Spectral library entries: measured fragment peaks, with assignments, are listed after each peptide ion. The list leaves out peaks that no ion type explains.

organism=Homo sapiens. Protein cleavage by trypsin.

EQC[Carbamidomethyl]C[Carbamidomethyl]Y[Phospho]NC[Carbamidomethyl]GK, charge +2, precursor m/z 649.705
(364.161,65) y3
(418.140,64) b3
(461.176,38) y4-NH3
(478.203,86) y4
(576.668,100) y8-NH3++
(641.192,86) parent-NH3++
(721.231,58) y5
(803.186,69) b5-H2O
(1041.303,45) y7
Reliability: 98%